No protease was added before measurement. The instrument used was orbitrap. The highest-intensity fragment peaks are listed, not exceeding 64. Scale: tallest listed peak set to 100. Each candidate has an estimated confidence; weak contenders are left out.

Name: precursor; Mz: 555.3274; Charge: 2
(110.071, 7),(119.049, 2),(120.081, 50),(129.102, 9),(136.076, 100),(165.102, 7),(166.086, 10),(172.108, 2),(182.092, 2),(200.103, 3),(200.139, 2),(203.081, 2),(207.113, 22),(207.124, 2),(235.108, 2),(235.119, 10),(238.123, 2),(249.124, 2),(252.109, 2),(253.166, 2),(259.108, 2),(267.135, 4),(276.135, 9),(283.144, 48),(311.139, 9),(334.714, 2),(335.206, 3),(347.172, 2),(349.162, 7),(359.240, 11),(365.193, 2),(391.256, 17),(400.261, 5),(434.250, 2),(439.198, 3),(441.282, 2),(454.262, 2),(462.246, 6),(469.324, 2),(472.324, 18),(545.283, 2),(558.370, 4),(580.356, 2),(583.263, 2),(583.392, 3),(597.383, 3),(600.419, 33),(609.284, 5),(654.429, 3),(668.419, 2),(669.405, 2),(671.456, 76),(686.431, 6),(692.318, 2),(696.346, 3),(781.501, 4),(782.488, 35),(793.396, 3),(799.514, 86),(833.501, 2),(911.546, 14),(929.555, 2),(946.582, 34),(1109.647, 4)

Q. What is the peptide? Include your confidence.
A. YFQAKIRAL
Est. probability: 0.99

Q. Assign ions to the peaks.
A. y3 at 359.240 | y4 at 472.324 | y5 at 600.419 | y6 at 671.456 | y7 at 799.514 | y7^2 at 400.261 | y8 at 946.582 | b2 at 311.139 | b3 at 439.198 | b7^2 at 454.262 | y5-17 at 583.392 | y6-17 at 654.429 | y7-17 at 782.488 | y8-17 at 929.555 | a2 at 283.144 | p at 1109.647 | int. QA-28 at 172.108 | int. QA at 200.103 | int. AK at 200.139 | int. FQ at 276.135 | int. FQA at 347.172 | int. QAKI at 441.282 | int. AKIR at 469.324 | imm F at 120.081 | imm Y at 136.076